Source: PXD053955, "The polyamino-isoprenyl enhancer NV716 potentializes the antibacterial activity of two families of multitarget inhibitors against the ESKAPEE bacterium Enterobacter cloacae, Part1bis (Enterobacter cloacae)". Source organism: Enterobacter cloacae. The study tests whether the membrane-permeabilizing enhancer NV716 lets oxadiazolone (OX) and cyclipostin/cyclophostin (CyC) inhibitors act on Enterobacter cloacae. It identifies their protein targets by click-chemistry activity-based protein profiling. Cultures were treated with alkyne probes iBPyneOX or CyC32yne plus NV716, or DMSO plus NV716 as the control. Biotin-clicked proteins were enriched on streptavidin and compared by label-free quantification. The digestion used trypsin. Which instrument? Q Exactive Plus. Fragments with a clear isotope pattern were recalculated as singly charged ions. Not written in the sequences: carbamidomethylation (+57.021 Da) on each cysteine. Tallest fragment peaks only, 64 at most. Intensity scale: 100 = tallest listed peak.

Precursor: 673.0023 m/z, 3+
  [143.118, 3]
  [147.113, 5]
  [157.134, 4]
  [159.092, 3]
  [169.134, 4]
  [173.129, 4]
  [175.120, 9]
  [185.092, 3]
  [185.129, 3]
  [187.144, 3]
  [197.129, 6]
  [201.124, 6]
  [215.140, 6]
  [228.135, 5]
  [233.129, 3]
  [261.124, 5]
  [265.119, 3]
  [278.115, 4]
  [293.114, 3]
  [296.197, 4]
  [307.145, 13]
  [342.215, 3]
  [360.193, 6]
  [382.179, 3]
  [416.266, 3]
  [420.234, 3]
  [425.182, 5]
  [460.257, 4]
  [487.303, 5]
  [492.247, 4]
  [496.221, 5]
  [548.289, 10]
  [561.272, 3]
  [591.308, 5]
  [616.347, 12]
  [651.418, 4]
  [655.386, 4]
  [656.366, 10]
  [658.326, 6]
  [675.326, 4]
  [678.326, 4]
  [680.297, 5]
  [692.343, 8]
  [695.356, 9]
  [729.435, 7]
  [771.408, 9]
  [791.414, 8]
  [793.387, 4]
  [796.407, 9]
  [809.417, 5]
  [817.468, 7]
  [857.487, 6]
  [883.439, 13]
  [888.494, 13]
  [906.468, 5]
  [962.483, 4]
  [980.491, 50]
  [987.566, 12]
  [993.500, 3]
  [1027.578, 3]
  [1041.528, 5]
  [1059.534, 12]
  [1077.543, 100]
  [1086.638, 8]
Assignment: VTINYFAMPPSTFGAICK
Conf.: high
PTMs: only the fixed ones
Elemental formula: C93H141N21O25S2
Theoretical neutral mass: 2015.9849 Da
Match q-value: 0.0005
Fragment assignments:
147.113  y1
157.134  int(AI-CO)
173.129  a2
185.092  int(PS)
185.129  int(AI)
187.144  int(TI-CO)
197.129  int(TI-H2O)
201.124  b2
215.140  int(TI)
228.135  int(IN)
278.115  int(NY)
296.197  b3-H2O
307.145  y2
382.179  int(YFA)
420.234  y3
425.182  int(NYF)
492.247  int(TINY)
496.221  int(NYFA)
548.289  y5
561.272  int(PSTFGA)
591.308  b5
678.326  y6-NH3
695.356  y6
791.414  b7-H2O
796.407  y7
809.417  b7
883.439  y8
962.483  y9-H2O
980.491  y9
1059.534  y10-H2O
1077.543  y10